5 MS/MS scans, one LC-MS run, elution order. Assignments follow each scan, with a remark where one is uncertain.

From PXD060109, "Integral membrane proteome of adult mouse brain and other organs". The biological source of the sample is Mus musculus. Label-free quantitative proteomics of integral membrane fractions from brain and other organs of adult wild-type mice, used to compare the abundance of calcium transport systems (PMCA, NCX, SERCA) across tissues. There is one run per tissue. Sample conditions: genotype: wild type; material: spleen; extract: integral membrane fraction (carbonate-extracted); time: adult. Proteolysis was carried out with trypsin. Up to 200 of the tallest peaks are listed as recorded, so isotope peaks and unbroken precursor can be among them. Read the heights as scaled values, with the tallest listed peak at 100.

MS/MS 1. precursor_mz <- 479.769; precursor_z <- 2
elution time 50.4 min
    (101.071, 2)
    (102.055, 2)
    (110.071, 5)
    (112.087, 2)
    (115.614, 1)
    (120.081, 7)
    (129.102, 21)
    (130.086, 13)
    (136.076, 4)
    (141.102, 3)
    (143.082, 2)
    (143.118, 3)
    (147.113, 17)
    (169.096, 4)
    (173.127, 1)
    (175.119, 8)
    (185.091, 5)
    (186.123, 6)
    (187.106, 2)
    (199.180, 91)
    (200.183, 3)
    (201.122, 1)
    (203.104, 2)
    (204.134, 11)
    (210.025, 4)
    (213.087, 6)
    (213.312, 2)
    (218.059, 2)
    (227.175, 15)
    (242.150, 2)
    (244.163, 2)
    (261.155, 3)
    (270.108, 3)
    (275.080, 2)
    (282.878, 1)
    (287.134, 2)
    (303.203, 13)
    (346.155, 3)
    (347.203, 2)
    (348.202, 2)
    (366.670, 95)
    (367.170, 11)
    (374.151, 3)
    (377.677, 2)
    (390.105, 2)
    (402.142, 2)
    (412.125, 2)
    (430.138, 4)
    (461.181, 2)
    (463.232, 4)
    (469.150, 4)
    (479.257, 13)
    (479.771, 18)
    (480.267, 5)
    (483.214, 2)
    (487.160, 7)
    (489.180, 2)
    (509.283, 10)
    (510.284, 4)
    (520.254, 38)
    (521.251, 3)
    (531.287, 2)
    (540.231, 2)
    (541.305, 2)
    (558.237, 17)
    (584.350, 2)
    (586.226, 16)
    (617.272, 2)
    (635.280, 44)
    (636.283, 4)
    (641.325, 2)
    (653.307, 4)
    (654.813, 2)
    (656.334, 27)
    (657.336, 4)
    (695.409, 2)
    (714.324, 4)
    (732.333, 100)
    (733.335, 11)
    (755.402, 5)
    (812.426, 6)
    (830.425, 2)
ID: [Formyl]-TRLAADVGK (doubtful); or T[Formyl]RLAADVGK (doubtful)
The fragments leave the site open.
Peaks accounted for, taking the likeliest candidate: 102.06 is a1 | 112.09 is imm(R-NH3) | 129.10 is y1-H2O | 130.09 is y1-NH3 | 147.11 is y1 | 186.12 is y2-H2O | 187.11 is y2-NH3 | 204.13 is y2 | 303.20 is y3 | 479.77 is precursor++ | 541.31 is b5 | 656.33 is b6 | 657.34 is b6 isotope | 755.40 is b7 | 812.43 is b8

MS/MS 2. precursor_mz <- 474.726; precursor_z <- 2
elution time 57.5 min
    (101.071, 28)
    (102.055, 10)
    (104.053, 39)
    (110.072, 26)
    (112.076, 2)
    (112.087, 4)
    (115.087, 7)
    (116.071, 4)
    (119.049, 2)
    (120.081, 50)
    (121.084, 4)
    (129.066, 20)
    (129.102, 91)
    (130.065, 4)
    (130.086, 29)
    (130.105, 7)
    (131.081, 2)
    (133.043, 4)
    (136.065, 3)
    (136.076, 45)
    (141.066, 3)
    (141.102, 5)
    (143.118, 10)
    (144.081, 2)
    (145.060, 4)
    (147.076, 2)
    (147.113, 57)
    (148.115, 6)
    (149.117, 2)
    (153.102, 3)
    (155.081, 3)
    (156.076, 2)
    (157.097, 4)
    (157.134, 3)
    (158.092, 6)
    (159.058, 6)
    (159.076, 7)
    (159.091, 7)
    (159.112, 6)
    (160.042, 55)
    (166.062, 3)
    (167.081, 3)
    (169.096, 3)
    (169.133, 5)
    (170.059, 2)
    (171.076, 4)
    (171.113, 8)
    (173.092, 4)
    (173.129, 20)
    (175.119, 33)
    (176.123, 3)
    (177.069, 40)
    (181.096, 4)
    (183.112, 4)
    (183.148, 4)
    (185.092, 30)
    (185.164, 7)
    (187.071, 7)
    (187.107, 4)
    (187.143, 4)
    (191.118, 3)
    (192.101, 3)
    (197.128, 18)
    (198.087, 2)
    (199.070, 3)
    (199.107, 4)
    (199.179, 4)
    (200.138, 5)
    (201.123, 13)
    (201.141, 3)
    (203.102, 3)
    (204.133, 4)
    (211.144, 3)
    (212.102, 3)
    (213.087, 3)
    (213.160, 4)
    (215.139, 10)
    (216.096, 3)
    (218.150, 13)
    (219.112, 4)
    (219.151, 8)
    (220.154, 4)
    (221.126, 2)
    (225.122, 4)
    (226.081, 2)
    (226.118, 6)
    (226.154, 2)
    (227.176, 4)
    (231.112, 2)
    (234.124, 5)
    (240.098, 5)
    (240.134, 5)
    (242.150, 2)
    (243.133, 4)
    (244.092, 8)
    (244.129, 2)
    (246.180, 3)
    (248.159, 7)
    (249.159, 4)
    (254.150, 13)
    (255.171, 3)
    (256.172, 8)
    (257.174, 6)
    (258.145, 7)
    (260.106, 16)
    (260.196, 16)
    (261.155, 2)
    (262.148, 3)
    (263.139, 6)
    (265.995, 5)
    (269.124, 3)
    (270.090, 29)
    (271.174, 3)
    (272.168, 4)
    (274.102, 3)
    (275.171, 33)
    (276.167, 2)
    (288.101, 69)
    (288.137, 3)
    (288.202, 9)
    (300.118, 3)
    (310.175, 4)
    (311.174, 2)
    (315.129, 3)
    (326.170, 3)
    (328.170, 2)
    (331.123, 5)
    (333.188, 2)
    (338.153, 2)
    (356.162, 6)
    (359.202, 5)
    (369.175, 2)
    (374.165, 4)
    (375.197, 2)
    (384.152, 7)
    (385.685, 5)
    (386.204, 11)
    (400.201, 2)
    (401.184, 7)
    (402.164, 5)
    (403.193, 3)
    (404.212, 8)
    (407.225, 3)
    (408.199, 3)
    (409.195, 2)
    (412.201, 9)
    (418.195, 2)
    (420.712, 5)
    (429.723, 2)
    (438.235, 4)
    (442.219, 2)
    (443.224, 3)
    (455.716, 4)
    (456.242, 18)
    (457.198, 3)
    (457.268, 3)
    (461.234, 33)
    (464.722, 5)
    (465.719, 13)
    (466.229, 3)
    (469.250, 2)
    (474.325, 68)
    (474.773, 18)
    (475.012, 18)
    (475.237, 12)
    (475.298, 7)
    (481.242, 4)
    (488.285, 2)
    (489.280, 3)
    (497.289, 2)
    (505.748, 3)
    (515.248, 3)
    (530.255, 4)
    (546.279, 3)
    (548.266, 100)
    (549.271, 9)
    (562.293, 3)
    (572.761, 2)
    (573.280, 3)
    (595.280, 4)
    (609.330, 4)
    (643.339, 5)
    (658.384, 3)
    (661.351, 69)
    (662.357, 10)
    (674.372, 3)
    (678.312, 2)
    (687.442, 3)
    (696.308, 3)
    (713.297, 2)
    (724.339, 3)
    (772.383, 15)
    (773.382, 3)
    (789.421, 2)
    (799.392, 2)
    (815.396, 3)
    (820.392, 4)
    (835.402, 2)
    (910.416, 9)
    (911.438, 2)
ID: [Formyl]-MQLSGEGAK (fairly confident)
Peaks accounted for: 101.07 is imm(Q) | 102.06 is imm(E) | 104.05 is imm(M) | 129.07 is internal-GA | 129.10 is y1-H2O | 130.09 is y1-NH3 | 130.11 is y1-H2O isotope | 145.06 is internal-SG | 147.11 is y1 | 148.12 is y1 isotope | 159.08 is internal-GE-CO | 160.04 is b1 | 187.07 is internal-GE | 200.14 is y2-H2O | 201.12 is y2-NH3 | 218.15 is y2 | 226.08 is internal-GEG-H2O | 242.15 is internal-QL | 244.09 is internal-GEG | 258.15 is y3-NH3 | 260.11 is a2 | 270.09 is b2-H2O | 274.10 is internal-SGE | 275.17 is y3 | 288.10 is b2 | 315.13 is internal-GEGA | 331.12 is internal-SGEG | 386.20 is y4-H2O | 401.18 is b3 | 404.21 is y4 | 443.22 is y5-H2O | 461.23 is y5 | 465.72 is precursor-H2O++ | 530.26 is y6-H2O | 548.27 is y6 | 549.27 is y6 isotope | 643.34 is y7-H2O | 661.35 is y7 | 662.36 is y7 isotope | 713.30 is b7-H2O | 772.38 is y8-NH3 | 773.38 is y8-NH3 isotope

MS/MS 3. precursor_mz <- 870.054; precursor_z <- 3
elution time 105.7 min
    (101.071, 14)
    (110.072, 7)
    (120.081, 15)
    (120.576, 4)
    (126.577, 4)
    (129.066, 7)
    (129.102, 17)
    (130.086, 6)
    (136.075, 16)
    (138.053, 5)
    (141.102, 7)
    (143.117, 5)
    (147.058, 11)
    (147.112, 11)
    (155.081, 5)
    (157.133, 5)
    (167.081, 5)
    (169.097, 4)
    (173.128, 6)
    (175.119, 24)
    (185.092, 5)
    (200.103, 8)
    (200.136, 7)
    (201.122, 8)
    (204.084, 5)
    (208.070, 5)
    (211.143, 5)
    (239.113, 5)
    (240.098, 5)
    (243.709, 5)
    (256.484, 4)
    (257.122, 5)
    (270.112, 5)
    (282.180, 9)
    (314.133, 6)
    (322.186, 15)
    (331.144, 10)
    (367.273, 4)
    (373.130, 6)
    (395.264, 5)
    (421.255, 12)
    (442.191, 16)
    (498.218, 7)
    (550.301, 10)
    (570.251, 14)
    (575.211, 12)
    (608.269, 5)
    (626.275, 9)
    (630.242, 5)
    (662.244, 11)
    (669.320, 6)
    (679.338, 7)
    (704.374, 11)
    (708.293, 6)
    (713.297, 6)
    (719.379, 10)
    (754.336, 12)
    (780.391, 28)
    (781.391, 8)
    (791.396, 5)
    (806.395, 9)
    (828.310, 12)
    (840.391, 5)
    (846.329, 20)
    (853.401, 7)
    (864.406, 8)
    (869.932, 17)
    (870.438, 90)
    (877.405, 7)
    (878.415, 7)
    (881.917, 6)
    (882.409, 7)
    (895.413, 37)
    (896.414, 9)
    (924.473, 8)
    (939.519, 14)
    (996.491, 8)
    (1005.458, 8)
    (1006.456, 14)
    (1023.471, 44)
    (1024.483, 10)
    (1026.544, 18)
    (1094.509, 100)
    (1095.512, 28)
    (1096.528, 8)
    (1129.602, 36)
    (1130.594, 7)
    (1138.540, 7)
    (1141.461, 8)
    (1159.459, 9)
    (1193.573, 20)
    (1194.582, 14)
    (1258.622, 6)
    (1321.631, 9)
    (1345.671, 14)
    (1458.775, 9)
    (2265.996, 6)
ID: VGC[Propionamide]DESPSPSEQQVAQDTEEVFR (leaning)
Peaks accounted for: 101.07 is imm(Q) | 120.08 is imm(F) | 129.10 is a2 | 167.08 is internal-SP-H2O | 175.12 is y1 | 185.09 is internal-SP | 200.10 is internal-AQ | 257.12 is internal-QQ | 314.13 is internal-ESP | 322.19 is y2 | 331.14 is b3 | 421.26 is y3 | 442.19 is internal-PSEQ | 498.22 is internal-PSPSE | 550.30 is y4 | 570.25 is internal-PSEQQ | 575.21 is b5 | 626.28 is internal-PSPSEQ | 662.24 is b6 | 669.32 is internal-PSEQQV | 679.34 is y5 | 780.39 is y6 | 781.39 is y6 isotope | 828.31 is b8-H2O | 846.33 is b8 | 877.41 is y7-H2O | 878.42 is y7-H2O isotope | 881.92 is y15++ | 895.41 is y7 | 896.41 is y7 isotope | 1005.46 is y8-H2O | 1006.46 is y8-NH3 | 1023.47 is y8 | 1024.48 is y8 isotope | 1094.51 is y9 | 1095.51 is y9 isotope | 1141.46 is b11-H2O | 1159.46 is b11 | 1193.57 is y10 | 1194.58 is y10 isotope | 1321.63 is y11

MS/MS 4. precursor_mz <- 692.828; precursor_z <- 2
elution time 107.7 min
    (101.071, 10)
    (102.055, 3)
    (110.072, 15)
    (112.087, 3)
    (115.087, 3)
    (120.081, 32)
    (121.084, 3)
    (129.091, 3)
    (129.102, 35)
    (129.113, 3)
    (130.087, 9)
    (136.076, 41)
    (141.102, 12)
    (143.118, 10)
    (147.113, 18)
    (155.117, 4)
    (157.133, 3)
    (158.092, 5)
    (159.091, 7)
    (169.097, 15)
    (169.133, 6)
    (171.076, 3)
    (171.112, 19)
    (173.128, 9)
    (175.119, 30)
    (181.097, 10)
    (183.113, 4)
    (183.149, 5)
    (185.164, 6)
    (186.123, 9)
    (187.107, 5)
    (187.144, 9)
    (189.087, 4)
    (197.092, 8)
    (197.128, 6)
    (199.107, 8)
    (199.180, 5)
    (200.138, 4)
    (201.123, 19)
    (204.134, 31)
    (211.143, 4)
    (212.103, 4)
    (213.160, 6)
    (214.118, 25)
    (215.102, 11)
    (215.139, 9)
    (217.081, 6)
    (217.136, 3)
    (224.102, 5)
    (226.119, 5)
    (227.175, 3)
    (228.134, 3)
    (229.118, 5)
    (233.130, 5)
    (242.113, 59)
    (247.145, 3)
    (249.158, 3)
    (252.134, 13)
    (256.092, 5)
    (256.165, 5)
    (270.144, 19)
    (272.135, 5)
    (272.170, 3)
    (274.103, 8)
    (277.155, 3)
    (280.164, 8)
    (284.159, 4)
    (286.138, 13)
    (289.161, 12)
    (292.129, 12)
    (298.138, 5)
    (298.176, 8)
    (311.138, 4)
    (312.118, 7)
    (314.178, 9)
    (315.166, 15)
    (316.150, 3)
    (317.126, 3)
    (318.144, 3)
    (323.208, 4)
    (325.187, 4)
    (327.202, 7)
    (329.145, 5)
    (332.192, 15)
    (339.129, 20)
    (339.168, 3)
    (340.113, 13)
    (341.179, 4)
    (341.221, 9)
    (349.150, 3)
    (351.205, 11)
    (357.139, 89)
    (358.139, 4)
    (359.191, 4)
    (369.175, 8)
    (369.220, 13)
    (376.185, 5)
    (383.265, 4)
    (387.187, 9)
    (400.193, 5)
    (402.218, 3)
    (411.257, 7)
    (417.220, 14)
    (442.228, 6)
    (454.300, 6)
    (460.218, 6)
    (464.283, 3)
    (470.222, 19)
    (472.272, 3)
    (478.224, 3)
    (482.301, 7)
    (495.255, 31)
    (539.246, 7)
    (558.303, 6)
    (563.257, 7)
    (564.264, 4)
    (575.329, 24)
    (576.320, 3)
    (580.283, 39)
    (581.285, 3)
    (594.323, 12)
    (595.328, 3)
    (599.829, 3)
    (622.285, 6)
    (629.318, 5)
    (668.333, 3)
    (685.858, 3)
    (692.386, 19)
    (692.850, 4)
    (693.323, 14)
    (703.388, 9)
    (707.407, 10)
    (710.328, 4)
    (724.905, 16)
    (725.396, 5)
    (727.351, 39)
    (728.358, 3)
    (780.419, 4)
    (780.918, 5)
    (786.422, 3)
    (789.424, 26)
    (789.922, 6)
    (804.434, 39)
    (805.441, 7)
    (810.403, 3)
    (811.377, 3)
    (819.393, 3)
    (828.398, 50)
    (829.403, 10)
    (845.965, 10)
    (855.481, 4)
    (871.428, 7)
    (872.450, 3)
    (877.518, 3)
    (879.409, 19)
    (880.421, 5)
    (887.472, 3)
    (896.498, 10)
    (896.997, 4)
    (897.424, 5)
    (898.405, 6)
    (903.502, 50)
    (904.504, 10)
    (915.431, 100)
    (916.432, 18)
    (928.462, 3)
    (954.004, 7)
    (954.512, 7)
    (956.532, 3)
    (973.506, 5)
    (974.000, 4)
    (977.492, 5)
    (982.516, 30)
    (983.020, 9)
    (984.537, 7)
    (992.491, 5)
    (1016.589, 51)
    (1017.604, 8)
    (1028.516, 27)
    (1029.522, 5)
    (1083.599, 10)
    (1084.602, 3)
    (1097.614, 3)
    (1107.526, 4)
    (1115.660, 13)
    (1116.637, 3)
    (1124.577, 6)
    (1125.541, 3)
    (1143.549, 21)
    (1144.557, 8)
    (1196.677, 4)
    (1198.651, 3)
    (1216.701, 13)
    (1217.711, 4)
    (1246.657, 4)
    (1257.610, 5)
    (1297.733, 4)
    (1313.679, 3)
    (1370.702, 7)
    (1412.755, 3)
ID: [Formyl]-NVDLSTFYQNR (leaning)
Peaks accounted for: 101.07 is imm(Q) | 112.09 is imm(R-NH3) | 120.08 is imm(F) | 121.08 is imm(F) isotope | 129.11 is imm(R) | 136.08 is imm(Y) | 158.09 is y1-NH3 | 171.08 is internal-ST-H2O | 173.13 is internal-LS-CO | 175.12 is y1 | 183.11 is internal-LS-H2O | 187.11 is internal-VD-CO | 189.09 is internal-ST | 201.12 is internal-LS | 214.12 is a2 | 215.10 is internal-VD | 224.10 is b2-H2O | 229.12 is internal-DL | 242.11 is b2 | 272.14 is y2-NH3 | 289.16 is y2 | 292.13 is internal-YQ | 298.14 is internal-DLS-H2O | 311.14 is internal-FY | 316.15 is internal-DLS | 329.15 is a3 | 339.13 is b3-H2O | 340.11 is b3-NH3 | 357.14 is b3 | 358.14 is b3 isotope | 400.19 is y3-NH3 | 417.22 is y3 | 442.23 is a4 | 470.22 is b4 | 539.25 is b5-H2O | 563.26 is y4-NH3 | 564.26 is y4-NH3 isotope | 580.28 is y4 | 581.29 is y4 isotope | 710.33 is y5-NH3 | 727.35 is y5 | 728.36 is y5 isotope | 811.38 is y6-NH3 | 828.40 is y6 | 829.40 is y6 isotope | 897.42 is y7-H2O | 898.41 is y7-NH3 | 915.43 is y7 | 916.43 is y7 isotope | 1028.52 is y8 | 1029.52 is y8 isotope | 1143.55 is y9 | 1144.56 is y9 isotope

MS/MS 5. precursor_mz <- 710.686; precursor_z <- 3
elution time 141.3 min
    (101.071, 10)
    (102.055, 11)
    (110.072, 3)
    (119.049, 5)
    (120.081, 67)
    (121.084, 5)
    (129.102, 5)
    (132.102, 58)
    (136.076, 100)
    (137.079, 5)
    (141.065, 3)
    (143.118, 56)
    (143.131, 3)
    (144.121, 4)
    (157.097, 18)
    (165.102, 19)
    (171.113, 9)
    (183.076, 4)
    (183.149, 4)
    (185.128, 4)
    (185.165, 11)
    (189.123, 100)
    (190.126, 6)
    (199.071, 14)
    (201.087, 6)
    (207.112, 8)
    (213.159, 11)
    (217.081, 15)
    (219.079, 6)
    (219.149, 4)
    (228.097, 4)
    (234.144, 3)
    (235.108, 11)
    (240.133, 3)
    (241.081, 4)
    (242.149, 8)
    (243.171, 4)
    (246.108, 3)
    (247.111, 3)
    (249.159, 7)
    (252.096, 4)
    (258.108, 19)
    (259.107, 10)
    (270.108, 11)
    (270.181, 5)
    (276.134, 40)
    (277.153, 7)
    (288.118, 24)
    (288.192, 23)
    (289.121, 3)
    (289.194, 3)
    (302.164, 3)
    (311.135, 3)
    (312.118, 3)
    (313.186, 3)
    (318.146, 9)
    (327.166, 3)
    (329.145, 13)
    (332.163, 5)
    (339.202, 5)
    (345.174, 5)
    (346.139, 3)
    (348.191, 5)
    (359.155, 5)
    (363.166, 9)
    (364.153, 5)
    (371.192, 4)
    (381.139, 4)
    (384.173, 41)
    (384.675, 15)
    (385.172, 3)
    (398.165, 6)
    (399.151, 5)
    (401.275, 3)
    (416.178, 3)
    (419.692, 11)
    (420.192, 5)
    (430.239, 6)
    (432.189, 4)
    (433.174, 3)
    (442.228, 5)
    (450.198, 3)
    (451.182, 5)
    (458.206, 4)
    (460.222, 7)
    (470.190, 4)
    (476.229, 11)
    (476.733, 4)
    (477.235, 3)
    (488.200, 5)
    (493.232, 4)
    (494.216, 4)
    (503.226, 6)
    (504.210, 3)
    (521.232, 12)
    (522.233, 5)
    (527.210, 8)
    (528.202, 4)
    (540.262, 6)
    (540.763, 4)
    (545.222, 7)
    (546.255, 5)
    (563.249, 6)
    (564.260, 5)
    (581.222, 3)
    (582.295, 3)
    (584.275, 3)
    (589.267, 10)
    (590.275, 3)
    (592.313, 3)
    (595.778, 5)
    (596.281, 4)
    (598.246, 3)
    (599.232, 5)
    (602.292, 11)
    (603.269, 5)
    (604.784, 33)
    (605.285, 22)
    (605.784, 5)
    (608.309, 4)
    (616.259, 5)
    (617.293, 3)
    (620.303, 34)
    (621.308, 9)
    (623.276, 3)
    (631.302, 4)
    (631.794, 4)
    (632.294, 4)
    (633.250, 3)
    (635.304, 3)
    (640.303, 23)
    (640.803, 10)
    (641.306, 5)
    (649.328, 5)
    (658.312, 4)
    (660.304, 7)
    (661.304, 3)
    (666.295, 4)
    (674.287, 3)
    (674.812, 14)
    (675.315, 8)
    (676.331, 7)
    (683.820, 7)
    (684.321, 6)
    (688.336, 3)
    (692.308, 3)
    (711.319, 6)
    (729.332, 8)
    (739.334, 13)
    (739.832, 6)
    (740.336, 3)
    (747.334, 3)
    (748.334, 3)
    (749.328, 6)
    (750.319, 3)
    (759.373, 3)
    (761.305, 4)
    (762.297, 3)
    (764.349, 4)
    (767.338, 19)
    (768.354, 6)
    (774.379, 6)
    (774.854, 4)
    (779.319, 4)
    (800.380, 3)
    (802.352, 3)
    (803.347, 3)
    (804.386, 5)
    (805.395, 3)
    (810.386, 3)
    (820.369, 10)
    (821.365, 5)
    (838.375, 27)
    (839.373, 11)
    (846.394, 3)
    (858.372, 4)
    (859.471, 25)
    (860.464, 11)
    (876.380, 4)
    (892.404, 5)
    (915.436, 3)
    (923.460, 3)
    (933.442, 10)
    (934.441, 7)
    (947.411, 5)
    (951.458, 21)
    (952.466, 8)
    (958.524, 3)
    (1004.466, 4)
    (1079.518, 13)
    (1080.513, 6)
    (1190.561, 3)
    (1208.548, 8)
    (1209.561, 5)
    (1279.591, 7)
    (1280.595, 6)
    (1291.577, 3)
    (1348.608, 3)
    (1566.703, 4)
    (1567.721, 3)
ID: FQSSAVM[Oxidation]ALQEASEAYLVGL (confident)
Peaks accounted for: 101.07 is imm(Q) | 102.06 is imm(E) | 120.08 is imm(F) | 121.08 is imm(F) isotope | 129.10 is internal-VG-CO | 132.10 is y1 | 136.08 is imm(Y) | 137.08 is imm(Y) isotope | 157.10 is internal-VG | 171.11 is y2-H2O | 183.08 is internal-EA-H2O | 185.13 is internal-AL | 185.17 is internal-LV-CO | 189.12 is y2 | 190.13 is y2 isotope | 199.07 is internal-SE-H2O | 201.09 is internal-EA | 207.11 is internal-AY-CO | 213.16 is internal-LV | 217.08 is internal-SE | 219.08 is internal-M[Oxidation]A | 228.10 is internal-SSA-H2O | 235.11 is internal-AY | 242.15 is internal-LQ | 246.11 is internal-SSA | 247.11 is internal-VM[Oxidation] | 249.16 is internal-YL-CO | 258.11 is internal-QE | 259.11 is b2-NH3 | 270.11 is internal-EAS-H2O | 270.18 is y3-H2O | 276.13 is b2 | 277.15 is internal-YL | 288.12 is internal-EAS | 288.19 is y3 | 289.12 is internal-EAS isotope | 289.19 is y3 isotope | 311.14 is internal-QEA-H2O | 313.19 is internal-ALQ | 318.15 is internal-AVM[Oxidation] | 329.15 is internal-QEA | 332.16 is internal-M[Oxidation]AL | 345.17 is internal-SSAV | 346.14 is b3-NH3 | 348.19 is internal-AYL | 359.16 is internal-ASEA | 363.17 is b3 | 371.19 is internal-LQE | 401.28 is y4 | 416.18 is internal-QEAS | 432.19 is b4-H2O | 433.17 is b4-NH3 | 442.23 is internal-ALQE | 450.20 is b4 | 451.18 is internal-SEAY | 460.22 is internal-M[Oxidation]ALQ | 477.24 is internal-EAYL | 503.23 is b5-H2O | 504.21 is b5-NH3 | 521.23 is b5 | 522.23 is b5 isotope | 602.29 is b6-H2O | 620.30 is b6 | 621.31 is b6 isotope | 749.33 is b7-H2O | 767.34 is b7 | 774.38 is b8-CH4SO | 820.37 is b8-H2O | 821.37 is b8-H2O isotope | 838.38 is b8 | 839.37 is b8 isotope | 923.46 is a9 | 933.44 is b9-H2O | 934.44 is b9-H2O isotope | 951.46 is b9 | 952.47 is b9 isotope | 1079.52 is b10 | 1080.51 is b10 isotope | 1208.55 is b11 | 1209.56 is b11 isotope | 1279.59 is b12 | 1280.60 is b12 isotope | 1348.61 is b13-H2O | 1566.70 is b15